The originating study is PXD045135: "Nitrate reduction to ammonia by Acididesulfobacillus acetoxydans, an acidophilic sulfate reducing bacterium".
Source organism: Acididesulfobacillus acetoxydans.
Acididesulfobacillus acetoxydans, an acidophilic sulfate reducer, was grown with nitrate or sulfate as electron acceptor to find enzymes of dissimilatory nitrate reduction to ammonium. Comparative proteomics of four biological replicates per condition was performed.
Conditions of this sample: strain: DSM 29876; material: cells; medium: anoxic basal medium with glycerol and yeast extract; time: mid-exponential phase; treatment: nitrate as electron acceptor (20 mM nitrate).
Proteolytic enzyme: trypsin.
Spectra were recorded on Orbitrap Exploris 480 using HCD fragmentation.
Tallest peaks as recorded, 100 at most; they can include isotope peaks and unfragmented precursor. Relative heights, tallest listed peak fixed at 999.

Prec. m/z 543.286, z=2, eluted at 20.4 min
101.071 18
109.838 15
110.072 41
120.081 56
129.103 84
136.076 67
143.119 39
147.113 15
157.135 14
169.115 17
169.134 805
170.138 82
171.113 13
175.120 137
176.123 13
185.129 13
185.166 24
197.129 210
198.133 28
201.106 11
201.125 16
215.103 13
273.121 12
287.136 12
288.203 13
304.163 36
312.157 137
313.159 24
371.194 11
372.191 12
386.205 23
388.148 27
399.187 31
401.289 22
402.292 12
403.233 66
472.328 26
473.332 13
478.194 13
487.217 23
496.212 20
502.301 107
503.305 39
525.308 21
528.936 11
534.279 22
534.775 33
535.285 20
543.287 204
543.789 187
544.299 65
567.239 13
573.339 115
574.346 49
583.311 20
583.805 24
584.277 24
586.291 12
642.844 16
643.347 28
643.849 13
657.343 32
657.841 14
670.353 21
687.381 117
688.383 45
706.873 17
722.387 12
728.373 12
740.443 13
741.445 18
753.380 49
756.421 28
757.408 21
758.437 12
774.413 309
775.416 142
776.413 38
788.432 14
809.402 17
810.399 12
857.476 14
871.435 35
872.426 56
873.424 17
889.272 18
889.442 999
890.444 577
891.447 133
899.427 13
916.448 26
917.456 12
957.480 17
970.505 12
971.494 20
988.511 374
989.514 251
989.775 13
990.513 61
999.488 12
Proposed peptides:
- PVDSNAVVER | 99%
Modified residues: none | Monoisotopic mass: 1084.5513 Da | Bonds covered: 9 of 9 | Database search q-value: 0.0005 | Protein: Spore_ytfJ: sporulation protein YtfJ (DEACI_2572, A0A8S0X5Z0) | Residues: 106-115 | Termini: one end was not made by the enzyme | Order taken from the database: none
Ion assignments:
int AV-28 143.119
a2 169.134
a2+i 170.138
int AV 171.113
y1 175.120
y1+i 176.123
b2 197.129
b2+i 198.133
int VD 215.103
int SNA 273.121
y2-17 287.136
y2 304.163
b3 312.157
b3+i 313.159
a4 371.194
int SNAV 372.191
y3-17 386.205
int DSNA 388.148
b4 399.187
y3 403.233
b5-17 496.212
y4 502.301
y4+i 503.305
precursor-18^2 534.279
precursor-17^2 534.775
precursor^2 543.287
precursor^2+i 543.789
b6-17 567.239
y5 573.339
y5+i 574.346
y6-17 670.353
y6 687.381
y6+i 688.383
y7 774.413
y7+i 775.416
y7+2i 776.413
y8-18 871.435
y8 889.442
y8+i 890.444
y8+2i 891.447
y9-18 970.505
y9 988.511
y9+i 989.514
y9+2i 990.513